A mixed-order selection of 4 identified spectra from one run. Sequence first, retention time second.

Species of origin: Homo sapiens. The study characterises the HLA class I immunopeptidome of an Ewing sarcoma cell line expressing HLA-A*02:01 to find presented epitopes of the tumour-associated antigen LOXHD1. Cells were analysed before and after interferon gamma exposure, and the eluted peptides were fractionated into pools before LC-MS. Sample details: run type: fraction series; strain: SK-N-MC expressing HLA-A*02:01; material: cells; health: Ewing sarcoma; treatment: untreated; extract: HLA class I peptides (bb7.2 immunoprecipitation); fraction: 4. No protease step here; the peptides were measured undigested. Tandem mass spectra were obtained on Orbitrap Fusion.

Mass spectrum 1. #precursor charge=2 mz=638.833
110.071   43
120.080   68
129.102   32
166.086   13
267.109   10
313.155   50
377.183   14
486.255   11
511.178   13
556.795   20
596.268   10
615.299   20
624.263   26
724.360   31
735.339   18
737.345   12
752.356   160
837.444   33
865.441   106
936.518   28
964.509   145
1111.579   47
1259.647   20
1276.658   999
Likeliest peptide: KLEDEHLVFF
Match probability: 99%
Fragment annotation: 110.071 -> Imm-H | 120.080 -> Imm-F | 166.086 -> y1 | 313.155 -> y2 | 486.255 -> b4 | 511.178 -> EDEH internal | 615.299 -> b5 | 724.360 -> a6 | 752.356 -> b6 | 837.444 -> a7 | 865.441 -> b7 | 936.518 -> a8 | 964.509 -> b8 | 1111.579 -> b9 | 1276.658 -> p
tR = 76.1 min

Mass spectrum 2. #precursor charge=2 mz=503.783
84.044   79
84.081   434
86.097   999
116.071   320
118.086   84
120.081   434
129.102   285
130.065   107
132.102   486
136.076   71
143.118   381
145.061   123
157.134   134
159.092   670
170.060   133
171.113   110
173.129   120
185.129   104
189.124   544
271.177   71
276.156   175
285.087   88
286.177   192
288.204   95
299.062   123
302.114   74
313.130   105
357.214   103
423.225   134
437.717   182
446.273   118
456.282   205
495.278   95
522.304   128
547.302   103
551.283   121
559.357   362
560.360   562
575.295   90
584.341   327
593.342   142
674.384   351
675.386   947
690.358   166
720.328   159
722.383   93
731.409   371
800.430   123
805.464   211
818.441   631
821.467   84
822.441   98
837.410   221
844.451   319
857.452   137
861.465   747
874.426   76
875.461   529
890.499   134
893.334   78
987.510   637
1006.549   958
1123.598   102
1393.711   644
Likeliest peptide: KLDVQFSGL
Match probability: 99%
Fragment annotation: 84.044 -> Imm-Q-NH3 | 84.081 -> Imm-K-NH3 | 86.097 -> Imm-L/I | 120.081 -> Imm-F | 132.102 -> y1 | 171.113 -> y2-H2O | 189.124 -> y2 | 276.156 -> y3 | 357.214 -> b3 | 423.225 -> y4 | 456.282 -> b4 | 551.283 -> y5 | 584.341 -> b5 | 731.409 -> b6 | 800.430 -> b7-H2O | 818.441 -> b7 | 857.452 -> b8-H2O | 875.461 -> b8
tR = 70.7 min

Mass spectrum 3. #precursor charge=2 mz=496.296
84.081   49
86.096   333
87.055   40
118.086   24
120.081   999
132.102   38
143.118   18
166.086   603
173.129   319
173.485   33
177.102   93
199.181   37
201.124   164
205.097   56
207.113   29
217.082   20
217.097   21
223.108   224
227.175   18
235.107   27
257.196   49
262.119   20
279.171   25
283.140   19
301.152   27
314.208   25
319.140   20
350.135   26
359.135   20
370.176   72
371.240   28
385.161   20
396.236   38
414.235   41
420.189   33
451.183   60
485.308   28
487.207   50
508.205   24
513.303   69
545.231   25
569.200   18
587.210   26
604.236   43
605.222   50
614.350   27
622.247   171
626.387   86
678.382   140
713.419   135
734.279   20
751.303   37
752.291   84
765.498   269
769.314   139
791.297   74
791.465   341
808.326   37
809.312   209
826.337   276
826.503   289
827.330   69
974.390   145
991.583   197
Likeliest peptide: SLLGKDVLF
Match probability: 98%
Fragment annotation: 84.081 -> Imm-K-NH3 | 86.096 -> Imm-L/I | 120.081 -> Imm-F | 166.086 -> y1 | 173.129 -> a2 | 199.181 -> LL-CO internal | 201.124 -> b2 | 227.175 -> LL internal | 279.171 -> y2 | 301.152 -> GKD internal | 314.208 -> b3 | 396.236 -> y7 2+ | 414.235 -> LGKD internal | 614.350 -> b6 | 678.382 -> y6 | 713.419 -> b7 | 791.465 -> y7 | 826.503 -> b8 | 991.583 -> p
Apparently also in the isolation window: FSDTGNFGF (2+), giving 223.108 -> y2 | 235.107 -> b2 | 350.135 -> b3 | 370.176 -> y3 | 451.183 -> b4 | 508.205 -> b5 | 622.247 -> b6 | 769.314 -> b7 | 826.337 -> b8
tR = 83.8 min

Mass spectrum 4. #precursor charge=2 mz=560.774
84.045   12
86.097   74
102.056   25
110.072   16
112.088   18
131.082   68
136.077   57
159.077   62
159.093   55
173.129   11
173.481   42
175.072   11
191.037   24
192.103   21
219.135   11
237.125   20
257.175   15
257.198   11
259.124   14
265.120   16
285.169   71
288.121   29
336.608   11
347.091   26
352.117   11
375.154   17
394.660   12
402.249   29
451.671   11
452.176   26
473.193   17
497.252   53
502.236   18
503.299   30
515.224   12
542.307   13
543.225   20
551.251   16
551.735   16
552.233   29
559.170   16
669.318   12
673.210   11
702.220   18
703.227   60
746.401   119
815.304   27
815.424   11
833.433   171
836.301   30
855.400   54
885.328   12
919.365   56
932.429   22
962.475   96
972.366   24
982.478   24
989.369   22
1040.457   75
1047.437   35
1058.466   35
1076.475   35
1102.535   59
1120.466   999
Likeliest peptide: SAESWGTGRAV
Match probability: 99%
Fragment annotation: 84.045 -> Imm-E-H2O | 102.056 -> Imm-E | 112.088 -> Imm-R-NH3 | 131.082 -> a2 | 159.077 -> b2 | 159.093 -> Imm-W | 285.169 -> GRA internal | 288.121 -> b3 | 375.154 -> b4 | 402.249 -> y4 | 502.236 -> b10 2+ | 503.299 -> y5 | 542.307 -> y6-H2O | 543.225 -> b5-H2O | 746.401 -> y7 | 815.424 -> y8-H2O | 833.433 -> y8 | 932.429 -> b9 | 962.475 -> y9
tR = 39.7 min